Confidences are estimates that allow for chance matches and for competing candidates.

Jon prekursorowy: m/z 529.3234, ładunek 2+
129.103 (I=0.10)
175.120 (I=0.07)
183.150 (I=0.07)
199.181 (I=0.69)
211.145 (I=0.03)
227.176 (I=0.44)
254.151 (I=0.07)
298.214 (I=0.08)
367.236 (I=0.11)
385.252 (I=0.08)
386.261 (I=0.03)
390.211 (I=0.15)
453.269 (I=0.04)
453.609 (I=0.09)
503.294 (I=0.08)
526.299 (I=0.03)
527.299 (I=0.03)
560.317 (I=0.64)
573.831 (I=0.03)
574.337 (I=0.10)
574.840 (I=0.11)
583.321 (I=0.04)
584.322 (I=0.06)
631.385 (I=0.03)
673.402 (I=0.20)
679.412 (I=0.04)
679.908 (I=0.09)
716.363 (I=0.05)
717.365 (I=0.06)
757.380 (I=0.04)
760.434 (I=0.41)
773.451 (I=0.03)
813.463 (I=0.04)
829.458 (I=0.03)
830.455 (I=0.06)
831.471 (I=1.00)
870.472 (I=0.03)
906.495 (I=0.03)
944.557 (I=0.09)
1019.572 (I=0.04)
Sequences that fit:
1. LLASIGIGSAR: 99%
Molecular formula: C46H84N14O14
Precursor error: +2.9 ppm
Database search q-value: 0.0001
Identified fragments: 831.47 -> y9; 199.18 -> a2; 560.32 -> y6; 227.18 -> b2; 760.43 -> y8; 673.40 -> y7; 390.21 -> y4; 367.24 -> b4-H2O; 944.56 -> y10; 298.21 -> b3; 503.29 -> y5; 175.12 -> y1; 813.46 -> y9-H2O

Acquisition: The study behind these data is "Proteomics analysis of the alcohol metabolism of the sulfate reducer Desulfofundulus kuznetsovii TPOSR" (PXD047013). Sample organism: Desulfofundulus sp. TPOSR. Sample conditions: strain: TPOSR (DSM 110707); genome: GCF_011393055.1; material: cells; treatment: lactate (20 mM) as electron donor; time: mid-exponential phase. Digested with trypsin. The mass spectrometer used was Orbitrap Exploris 480, with HCD as the fragmentation method.